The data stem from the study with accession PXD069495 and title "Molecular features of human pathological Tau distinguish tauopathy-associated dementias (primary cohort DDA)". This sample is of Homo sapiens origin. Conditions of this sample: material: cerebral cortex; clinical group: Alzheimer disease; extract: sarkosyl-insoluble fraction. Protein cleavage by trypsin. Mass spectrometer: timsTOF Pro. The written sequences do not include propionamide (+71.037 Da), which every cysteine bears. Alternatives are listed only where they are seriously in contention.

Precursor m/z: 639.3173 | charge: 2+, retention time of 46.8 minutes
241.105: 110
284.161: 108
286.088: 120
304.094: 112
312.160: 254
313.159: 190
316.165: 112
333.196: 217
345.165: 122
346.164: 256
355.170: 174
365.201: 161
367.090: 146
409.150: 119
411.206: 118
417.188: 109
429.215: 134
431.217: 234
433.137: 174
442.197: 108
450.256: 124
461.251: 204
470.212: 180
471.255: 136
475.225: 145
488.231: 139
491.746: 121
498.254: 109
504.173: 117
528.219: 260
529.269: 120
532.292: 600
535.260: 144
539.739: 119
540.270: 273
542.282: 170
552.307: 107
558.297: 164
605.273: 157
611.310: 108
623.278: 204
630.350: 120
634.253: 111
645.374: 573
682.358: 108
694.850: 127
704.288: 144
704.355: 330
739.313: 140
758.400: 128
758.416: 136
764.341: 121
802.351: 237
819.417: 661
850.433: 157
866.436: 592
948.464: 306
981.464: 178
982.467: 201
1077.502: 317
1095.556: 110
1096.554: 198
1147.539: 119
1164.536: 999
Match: ISEECIAQWK [99%]
Molecular formula: C56H88N14O18S
Precursor mass error: +6.2 ppm
Share of listed intensity explained: 34%
Backbone bonds with an ion: 8 of 9
Neutral mass: 1276.620 Da
Stretches of unproven order: W9-K10
Fragment matches: b3-H2O+ at 312.160, y2-NH3+ at 316.165, y2+ at 333.196, int EEC at 433.137, y3+ at 461.251, y4+ at 532.292, y5+ at 645.374, y6+ at 819.417, y7+ at 948.464, y8+ at 1077.502, y9+ at 1164.536
Further peaks fit a co-eluting peptide: VCAYPDVIDPSAHETPK, charge 3, m/z 638.31; its peaks: b5+ at 605.273, y6+ at 682.358, y8+ at 866.436, y9+ at 981.464